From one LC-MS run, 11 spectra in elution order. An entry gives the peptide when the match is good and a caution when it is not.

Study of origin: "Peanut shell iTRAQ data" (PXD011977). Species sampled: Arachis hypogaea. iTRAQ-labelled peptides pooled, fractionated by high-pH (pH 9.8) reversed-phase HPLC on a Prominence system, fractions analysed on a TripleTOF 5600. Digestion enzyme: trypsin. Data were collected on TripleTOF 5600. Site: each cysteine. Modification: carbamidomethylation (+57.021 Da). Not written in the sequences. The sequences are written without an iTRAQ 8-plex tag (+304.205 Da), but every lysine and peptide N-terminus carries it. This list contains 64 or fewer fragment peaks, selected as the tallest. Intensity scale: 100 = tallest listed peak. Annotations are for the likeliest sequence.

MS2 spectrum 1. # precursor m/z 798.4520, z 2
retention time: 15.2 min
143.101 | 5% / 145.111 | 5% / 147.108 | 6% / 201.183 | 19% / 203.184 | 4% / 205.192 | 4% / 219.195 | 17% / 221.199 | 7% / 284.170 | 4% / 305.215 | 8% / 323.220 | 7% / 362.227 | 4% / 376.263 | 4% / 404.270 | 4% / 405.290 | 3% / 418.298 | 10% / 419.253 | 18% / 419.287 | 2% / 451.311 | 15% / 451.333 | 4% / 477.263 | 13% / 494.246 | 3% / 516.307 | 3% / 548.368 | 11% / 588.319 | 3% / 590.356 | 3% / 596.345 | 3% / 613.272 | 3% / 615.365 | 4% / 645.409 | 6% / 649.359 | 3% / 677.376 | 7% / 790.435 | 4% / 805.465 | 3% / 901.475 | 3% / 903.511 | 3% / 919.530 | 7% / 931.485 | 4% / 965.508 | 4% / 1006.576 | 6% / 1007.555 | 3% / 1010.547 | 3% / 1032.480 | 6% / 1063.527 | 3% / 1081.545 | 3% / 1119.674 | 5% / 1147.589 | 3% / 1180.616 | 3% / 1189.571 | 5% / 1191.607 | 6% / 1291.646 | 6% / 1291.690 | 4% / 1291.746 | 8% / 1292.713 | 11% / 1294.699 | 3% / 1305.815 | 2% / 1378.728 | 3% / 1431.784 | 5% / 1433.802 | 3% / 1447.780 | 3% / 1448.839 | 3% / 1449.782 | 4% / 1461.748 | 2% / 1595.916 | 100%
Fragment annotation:
y1: 451.31
y5: 919.53
y6: 1006.58
y7: 1119.67
b2: 477.26
b3: 590.36
b4: 677.38
y4-NH3: 805.47
precursor: 1595.92
cleaved tag: 305.22
Proposed peptide: GDLSPEELK
ID confidence: 45%

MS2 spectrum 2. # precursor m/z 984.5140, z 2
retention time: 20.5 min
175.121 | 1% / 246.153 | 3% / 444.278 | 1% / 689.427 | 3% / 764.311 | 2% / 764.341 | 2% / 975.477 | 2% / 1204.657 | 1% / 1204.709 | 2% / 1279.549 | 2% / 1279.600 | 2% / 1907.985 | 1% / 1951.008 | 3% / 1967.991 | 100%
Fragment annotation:
y1: 175.12
y2: 246.15
y6: 764.31
y11: 1279.60
b3: 689.43
Proposed peptide: RIDTLVSDEEMEAR
ID confidence: 90%
Mods: only the fixed ones; Elemental formula: C74[13C]7H138N23[15N]O30S; Calculated monoisotopic mass: 1966.9937 Da; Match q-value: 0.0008

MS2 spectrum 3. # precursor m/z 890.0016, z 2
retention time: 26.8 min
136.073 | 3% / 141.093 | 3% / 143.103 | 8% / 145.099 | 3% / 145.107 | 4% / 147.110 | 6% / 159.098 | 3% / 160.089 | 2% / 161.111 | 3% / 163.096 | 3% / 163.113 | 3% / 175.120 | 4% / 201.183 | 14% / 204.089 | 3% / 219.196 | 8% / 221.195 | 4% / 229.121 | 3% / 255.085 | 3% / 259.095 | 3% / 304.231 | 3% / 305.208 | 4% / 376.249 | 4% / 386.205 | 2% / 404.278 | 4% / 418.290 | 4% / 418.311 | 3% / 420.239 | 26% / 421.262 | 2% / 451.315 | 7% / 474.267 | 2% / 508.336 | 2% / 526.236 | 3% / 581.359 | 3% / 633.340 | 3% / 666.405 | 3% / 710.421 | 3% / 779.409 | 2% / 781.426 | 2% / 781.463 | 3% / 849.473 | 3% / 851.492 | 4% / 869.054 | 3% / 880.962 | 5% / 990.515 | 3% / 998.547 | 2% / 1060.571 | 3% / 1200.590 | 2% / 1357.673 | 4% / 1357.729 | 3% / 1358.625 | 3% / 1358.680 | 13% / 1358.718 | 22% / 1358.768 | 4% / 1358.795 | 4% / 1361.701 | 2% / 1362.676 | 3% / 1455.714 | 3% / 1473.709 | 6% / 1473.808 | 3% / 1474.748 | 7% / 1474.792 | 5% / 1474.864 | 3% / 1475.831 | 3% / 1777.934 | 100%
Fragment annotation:
y1: 451.32
y2: 508.34
y6: 851.49
y7: 998.55
y10: 1361.70
b1: 418.29
b2: 581.36
b4: 781.43
b8: 1200.59
imm. Y: 136.07
cleaved tag: 305.21
Proposed peptide: LYEAFSANAGK
ID confidence: 90%
Mods: only the fixed ones; Elemental formula: C67[13C]14H127N19[15N]2O23; Calculated monoisotopic mass: 1777.9824 Da; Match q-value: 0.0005

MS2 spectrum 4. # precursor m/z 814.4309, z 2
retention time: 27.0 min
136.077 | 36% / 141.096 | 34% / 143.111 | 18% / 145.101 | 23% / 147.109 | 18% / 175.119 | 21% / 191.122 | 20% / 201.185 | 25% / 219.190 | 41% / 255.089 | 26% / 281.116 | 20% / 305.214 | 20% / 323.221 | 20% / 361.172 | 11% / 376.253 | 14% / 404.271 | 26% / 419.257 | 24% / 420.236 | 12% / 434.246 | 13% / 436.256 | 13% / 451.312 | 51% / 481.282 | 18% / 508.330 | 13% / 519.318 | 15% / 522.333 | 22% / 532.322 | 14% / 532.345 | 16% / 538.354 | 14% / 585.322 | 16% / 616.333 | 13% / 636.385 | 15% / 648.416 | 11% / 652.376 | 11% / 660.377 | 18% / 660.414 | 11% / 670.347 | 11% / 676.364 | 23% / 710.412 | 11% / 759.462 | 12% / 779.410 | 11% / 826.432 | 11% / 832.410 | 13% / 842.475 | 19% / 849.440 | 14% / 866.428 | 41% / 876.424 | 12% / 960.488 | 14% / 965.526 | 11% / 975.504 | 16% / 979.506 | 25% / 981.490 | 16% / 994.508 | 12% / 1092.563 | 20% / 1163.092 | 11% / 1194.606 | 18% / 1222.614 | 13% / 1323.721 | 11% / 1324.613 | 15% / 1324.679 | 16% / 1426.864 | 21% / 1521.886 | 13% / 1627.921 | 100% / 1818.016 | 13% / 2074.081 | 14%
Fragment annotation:
y1: 175.12
y5: 585.32
y8: 994.51
y10: 1194.61
b4-H2O: 779.41
imm. Y: 136.08
cleaved tag: 305.21
Proposed peptide: ELSYVFPNAQR
ID confidence: 35%
Other candidates: NQLTSATETTTR via the M+1 peak (prob. 5%)

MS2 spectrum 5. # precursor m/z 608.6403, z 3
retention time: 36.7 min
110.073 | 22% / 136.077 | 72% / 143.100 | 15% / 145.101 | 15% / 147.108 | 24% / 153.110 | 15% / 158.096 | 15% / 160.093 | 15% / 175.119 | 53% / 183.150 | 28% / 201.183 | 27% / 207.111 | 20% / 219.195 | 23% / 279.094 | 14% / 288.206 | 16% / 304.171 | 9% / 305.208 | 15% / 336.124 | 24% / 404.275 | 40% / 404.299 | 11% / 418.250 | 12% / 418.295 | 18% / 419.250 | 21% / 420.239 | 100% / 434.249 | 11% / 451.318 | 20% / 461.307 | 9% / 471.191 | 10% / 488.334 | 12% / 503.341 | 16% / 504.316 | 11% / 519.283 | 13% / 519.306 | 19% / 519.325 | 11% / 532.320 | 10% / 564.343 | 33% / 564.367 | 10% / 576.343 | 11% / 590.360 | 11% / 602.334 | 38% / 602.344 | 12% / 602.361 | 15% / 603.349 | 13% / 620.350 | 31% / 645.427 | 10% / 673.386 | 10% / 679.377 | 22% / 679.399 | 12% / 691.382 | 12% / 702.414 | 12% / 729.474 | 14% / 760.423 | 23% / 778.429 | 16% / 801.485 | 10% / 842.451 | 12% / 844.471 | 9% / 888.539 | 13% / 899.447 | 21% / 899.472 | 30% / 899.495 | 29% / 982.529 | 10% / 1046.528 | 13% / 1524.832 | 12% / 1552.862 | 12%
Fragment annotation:
y1: 175.12
y2: 288.21
y4: 564.34
y5: 679.38
y6: 842.45
y7: 899.47
y8: 1046.53
b1: 420.24
b2: 519.31
b3: 620.35
b4: 691.38
b5: 778.43
b7: 982.53
b3-H2O: 602.34
b4-H2O: 673.39
b5-H2O: 760.42
imm. Y: 136.08
Proposed peptide: DVTASFGYDYILR
ID confidence: 99%
Mods: only the fixed ones; Elemental formula: C77[13C]7H126N19[15N]O25; Calculated monoisotopic mass: 1822.9408 Da; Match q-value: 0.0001

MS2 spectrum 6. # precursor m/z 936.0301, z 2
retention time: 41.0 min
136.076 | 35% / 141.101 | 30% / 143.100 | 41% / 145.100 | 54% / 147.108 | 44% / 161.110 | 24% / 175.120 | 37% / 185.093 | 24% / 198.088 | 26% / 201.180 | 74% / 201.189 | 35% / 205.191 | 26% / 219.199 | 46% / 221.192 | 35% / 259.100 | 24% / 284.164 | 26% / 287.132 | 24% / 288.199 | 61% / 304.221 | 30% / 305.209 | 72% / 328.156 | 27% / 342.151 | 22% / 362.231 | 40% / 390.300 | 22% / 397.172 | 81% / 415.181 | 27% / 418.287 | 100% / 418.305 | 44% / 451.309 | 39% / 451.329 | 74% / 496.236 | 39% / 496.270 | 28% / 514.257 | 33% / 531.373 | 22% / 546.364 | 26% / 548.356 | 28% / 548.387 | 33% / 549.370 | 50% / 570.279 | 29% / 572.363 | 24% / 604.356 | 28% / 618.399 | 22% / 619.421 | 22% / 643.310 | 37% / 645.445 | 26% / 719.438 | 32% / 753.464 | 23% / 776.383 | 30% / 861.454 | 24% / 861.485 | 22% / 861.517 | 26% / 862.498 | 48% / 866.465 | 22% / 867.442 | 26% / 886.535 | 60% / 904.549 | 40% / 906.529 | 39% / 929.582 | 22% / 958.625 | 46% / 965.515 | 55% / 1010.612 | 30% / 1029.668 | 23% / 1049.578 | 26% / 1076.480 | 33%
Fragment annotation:
b1: 362.23
b3: 572.36
b4: 719.44
Proposed peptide: GPLFWIDTADK
ID confidence: 50%

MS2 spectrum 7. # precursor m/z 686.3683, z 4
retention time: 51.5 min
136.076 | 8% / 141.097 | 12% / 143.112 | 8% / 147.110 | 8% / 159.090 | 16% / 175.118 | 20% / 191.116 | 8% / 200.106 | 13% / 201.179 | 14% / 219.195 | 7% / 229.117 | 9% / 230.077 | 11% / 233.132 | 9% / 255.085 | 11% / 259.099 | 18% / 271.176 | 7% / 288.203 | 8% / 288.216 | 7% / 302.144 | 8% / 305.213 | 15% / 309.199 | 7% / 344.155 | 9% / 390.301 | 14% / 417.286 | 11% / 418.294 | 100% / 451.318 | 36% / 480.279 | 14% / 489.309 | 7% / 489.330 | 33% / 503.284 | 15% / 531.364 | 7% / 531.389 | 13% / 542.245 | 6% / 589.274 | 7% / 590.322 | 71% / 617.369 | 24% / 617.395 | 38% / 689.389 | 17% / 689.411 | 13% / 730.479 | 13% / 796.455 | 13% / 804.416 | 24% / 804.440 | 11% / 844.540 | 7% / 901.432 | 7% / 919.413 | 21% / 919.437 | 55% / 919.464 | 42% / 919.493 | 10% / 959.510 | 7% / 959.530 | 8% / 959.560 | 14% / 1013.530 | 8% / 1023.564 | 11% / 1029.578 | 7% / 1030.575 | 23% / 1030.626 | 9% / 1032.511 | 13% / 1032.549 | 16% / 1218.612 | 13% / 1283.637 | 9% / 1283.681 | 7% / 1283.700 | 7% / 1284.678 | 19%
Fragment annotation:
y1: 175.12
y9: 1023.56
y11: 1283.68
b1: 418.29
b21 2+: 1284.68
y9-H2O 2+: 503.28
a1: 390.30
imm. Y: 136.08
imm. W: 159.09
cleaved tag: 305.21
Proposed peptide: LLPAWDTSTGIPYNIINLSHGR
ID confidence: 60%

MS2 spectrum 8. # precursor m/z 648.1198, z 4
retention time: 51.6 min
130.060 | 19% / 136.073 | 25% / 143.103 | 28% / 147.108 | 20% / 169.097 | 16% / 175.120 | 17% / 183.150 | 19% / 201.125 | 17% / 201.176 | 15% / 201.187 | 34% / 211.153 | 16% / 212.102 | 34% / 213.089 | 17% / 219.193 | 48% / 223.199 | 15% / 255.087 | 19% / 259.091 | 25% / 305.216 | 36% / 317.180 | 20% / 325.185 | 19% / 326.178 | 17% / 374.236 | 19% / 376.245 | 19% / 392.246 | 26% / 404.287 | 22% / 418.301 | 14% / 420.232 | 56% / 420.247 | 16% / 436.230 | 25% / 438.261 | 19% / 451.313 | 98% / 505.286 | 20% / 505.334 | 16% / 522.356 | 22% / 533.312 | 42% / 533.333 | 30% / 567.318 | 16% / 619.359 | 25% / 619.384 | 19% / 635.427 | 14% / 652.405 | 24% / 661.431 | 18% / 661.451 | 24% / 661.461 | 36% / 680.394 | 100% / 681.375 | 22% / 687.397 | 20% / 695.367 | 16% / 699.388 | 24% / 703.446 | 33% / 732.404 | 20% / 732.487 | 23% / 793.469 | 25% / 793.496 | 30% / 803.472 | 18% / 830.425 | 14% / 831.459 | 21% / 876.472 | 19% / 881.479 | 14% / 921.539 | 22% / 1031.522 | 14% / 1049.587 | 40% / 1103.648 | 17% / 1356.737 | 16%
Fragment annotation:
y1: 451.31
y3: 661.45
y4: 732.49
y7: 1103.65
b1: 420.25
b2: 533.33
b3: 680.39
b4: 793.47
b5: 921.54
b6: 1049.59
b9-NH3: 1356.74
a1: 392.25
a2: 505.33
a3: 652.41
internal-PNL: 325.19
Proposed peptide: DIFLQQPNLLELEAPIK
ID confidence: 99%
Mods: only the fixed ones; Elemental formula: C106[13C]14H197N27[15N]2O33; Calculated monoisotopic mass: 2588.5039 Da; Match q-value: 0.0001; Source protein: Serine/threonine-protein phosphatase (Ahy_B07g087797, A0A444YCZ5); Position in protein: 51-67

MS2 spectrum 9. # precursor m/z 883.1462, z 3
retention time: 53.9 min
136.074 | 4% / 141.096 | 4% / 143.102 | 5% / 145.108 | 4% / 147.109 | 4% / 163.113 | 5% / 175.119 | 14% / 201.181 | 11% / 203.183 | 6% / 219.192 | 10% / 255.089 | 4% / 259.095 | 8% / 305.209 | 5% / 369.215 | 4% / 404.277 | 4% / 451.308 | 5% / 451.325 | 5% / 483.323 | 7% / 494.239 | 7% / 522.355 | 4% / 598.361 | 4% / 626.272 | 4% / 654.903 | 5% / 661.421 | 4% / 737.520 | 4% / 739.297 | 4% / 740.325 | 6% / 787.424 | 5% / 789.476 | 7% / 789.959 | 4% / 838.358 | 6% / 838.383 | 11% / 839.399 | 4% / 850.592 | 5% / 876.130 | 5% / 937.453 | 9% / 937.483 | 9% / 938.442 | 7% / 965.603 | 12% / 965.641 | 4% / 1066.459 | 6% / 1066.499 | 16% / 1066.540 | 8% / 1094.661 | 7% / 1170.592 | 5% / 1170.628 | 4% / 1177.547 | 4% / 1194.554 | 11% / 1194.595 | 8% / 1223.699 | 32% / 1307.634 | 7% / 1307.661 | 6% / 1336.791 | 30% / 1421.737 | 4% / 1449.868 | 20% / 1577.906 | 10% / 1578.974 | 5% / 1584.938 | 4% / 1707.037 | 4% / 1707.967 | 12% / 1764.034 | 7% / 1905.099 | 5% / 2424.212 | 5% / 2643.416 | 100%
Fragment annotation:
y1: 175.12
Proposed peptide: LGVMLVGWGGNNGSTLTGGVIANR
ID confidence: 60%
Probably mixed in: KIDEEILQEVVNMGFDR, 3+, precursor 881.82. Ions: y4 494.24, y7 838.38, b2 850.59, y8 937.45, y9 1066.50, b4 1094.66, y10 1194.55, y11 1307.63, b6 1336.79, b7 1449.87

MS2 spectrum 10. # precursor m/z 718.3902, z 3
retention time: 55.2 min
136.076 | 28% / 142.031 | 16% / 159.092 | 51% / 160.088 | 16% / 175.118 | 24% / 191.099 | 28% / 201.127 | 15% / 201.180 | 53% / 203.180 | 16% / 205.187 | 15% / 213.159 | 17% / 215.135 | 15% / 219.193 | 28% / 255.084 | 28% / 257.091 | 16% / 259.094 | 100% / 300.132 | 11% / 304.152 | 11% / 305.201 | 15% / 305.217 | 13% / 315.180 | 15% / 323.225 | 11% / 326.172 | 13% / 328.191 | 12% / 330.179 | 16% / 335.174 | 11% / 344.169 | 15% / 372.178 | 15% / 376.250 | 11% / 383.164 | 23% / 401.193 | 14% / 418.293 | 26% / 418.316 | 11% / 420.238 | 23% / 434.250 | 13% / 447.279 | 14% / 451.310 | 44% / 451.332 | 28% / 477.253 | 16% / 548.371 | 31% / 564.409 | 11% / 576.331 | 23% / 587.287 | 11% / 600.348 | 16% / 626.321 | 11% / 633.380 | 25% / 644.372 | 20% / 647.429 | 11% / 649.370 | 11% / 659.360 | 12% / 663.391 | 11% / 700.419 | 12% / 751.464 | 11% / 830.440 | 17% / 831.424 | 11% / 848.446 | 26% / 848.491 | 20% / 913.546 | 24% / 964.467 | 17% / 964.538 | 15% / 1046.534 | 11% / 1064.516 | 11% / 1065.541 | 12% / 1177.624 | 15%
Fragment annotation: none made
Proposed peptide: not identified

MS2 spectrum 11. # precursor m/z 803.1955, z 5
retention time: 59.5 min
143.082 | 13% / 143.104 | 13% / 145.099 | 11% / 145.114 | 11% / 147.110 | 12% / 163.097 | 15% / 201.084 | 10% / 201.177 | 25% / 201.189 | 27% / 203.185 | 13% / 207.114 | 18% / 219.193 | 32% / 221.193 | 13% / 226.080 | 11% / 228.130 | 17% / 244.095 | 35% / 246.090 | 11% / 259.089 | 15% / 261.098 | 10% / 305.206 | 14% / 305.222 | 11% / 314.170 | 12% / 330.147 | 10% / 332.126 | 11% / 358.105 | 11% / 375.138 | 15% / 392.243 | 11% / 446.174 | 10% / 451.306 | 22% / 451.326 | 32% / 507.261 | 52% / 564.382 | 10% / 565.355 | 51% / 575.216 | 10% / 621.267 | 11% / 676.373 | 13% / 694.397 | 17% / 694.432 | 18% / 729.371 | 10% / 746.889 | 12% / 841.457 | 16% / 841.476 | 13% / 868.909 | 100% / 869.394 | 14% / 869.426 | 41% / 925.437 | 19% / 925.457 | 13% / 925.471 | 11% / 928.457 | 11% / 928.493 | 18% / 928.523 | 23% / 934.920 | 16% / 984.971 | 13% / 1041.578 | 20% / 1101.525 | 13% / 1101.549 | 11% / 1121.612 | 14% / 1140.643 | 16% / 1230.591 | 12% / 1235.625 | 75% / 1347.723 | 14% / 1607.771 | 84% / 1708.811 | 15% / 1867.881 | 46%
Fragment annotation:
y1: 451.33
y2: 565.36
y3: 694.40
y4: 841.48
y5: 928.49
y6: 1041.58
y7: 1140.64
b1: 392.24
b2: 507.26
b5: 925.47
b8: 1235.63
b11 2+: 746.89
b12: 1607.77
b13 2+: 868.91
b14: 1867.88
b14-H2O 2+: 925.44
internal-AE: 201.08
internal-NI: 228.13
internal-MN: 246.09
internal-AEI: 314.17
internal-EMA: 332.13
Proposed peptide: SDFRDPVNIGSDEMVSMNEMAEIVLSFENK
ID confidence: 90%
Mods: only the fixed ones; Elemental formula: C158[13C]14H275N43[15N]2O58S3; Calculated monoisotopic mass: 4010.9525 Da; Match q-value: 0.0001; Source protein: NAD-dependent epimerase/dehydratase domain-containing protein (Ahy_A06g027525, A0A445CNY6); Position in protein: 260-289